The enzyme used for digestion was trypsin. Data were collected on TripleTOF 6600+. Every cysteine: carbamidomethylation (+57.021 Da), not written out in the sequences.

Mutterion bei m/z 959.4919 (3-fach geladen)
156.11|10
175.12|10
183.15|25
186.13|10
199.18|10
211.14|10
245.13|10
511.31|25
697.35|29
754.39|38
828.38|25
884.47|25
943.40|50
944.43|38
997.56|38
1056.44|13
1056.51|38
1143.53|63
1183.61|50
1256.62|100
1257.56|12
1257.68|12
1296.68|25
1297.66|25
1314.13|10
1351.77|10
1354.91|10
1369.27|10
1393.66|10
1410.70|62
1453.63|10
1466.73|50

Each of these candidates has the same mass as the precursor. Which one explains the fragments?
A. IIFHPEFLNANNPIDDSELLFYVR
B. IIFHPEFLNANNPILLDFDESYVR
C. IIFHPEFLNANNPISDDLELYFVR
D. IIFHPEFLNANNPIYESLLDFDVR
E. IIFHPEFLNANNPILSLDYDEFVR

Option E: IIFHPEFLNANNPILSLDYDEFVR. Matching b and y ions: 10 for A, 11 for B, 10 for C, 10 for D and 14 for E.

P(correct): 99%
Fragment annotation: y1 175.12, internal PI-CO 183.15, a2 199.18, internal PI 211.14, b4 511.31, b12-NH3²⁺ 697.35, b13²⁺ 754.39, y6 828.38, b7 884.47, y7 943.40, b8 997.56, y8 1056.51, y9 1143.53, y20²⁺ 1183.61, y10 1256.62, b11 1296.68, b12-NH3 1393.66, b12 1410.70, y12 1466.73